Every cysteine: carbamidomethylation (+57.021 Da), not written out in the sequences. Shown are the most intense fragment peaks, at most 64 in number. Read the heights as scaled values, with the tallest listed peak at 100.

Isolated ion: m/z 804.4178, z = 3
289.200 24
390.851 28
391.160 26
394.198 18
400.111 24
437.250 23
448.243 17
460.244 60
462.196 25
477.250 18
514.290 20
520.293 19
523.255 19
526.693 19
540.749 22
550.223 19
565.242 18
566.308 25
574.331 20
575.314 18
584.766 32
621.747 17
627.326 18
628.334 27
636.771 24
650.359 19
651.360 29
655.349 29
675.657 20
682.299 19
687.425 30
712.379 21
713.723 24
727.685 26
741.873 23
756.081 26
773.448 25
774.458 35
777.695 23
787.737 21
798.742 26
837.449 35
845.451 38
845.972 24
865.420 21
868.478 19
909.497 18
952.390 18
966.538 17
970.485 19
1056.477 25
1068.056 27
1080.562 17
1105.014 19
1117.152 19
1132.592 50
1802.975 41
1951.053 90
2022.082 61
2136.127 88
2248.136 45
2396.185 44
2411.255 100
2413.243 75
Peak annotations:
m/z 460.244: y4
m/z 773.448: y7
m/z 627.326: y11²⁺
m/z 845.451: y15²⁺
m/z 1802.975: y16
m/z 1068.056: y19²⁺
m/z 712.379: y19³⁺
m/z 1132.592: y20²⁺
m/z 391.160: b3
m/z 462.196: b4
m/z 523.255: b9²⁺
m/z 798.742: prec-NH3³⁺
m/z 437.250: int. LSHV
Leading candidate: FENAFLSHVISQHQSLLGN[+0.9840]IR (fairly high)
Mods: deamidation on N19; Explained intensity: 21%; Backbone bonds with an ion: 10 of 20; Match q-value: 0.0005; From protein: ATP synthase F(1) complex subunit alpha, mitochondrial (Atp5f1a, Q03265); Protein positions: 507-527; Neutral mass: 2410.232 Da; Order not shown by the fragments: S7-V9, S11-Q14, S15-L17, G18-R21

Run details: Origin (species): Mus musculus. The sample: material: sperm from caudal epididymis; time: 8 weeks old; multiplexed genotypes: Tmem232 knockout and wild type. Proteolysis: trypsin. Data acquired on timsTOF Pro. These are deconvoluted peaks, so an ion of higher charge, the precursor included, can appear at its 1+ m/z.